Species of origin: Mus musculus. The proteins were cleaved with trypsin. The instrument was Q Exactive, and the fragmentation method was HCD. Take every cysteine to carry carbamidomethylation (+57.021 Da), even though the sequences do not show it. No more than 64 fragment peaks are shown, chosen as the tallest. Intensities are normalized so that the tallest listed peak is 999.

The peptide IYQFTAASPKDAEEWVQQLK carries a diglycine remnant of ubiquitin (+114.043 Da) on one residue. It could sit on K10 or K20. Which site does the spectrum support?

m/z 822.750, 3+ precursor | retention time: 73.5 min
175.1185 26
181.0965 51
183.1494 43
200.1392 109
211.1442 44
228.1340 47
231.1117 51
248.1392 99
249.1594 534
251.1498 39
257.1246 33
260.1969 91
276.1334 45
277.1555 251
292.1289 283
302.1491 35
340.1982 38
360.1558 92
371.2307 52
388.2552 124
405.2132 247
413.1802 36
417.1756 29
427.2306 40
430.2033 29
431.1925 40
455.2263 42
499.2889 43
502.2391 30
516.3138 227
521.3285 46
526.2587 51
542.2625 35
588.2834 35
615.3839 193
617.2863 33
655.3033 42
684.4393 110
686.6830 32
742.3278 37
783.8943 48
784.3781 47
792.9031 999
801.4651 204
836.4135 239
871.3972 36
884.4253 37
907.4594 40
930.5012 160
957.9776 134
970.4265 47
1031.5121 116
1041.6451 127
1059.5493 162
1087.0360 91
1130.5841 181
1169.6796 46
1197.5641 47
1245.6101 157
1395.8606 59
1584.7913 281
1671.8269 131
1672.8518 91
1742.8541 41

K10 fits y4+ at 516.3138, y5+ at 615.3839 and y6+ at 801.4651; the alternative, K20, fails to. The modification is located at K10, i.e. IYQFTAASPK[GG]DAEEWVQQLK.

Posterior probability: 99%
Peak identities:
200.1392  internal VQ-CO
228.1340  internal VQ
248.1392  internal QF-CO
249.1594  a2+
257.1246  internal QQ
260.1969  y2+
276.1334  internal QF
277.1555  b2+
292.1289  internal YQ
340.1982  internal PK[GG]
371.2307  y3-NH3+
388.2552  y3+
405.2132  b3+
427.2306  internal SPK[GG]
455.2263  internal PK[GG]D
499.2889  y4-NH3+
516.3138  y4+
526.2587  internal PK[GG]DA
615.3839  y5+
655.3033  internal PK[GG]DAE
783.8943  y12-H2O++
784.3781  y12-NH3++
792.9031  y12++
801.4651  y6+
836.4135  y13++
907.4594  y15++
930.5012  y7+
957.9776  y16++
1031.5121  y17++
1059.5493  y8+
1087.0360  y18-NH3++
1130.5841  y9+
1245.6101  y10+
1584.7913  y12+
1671.8269  y13+
1742.8541  y14+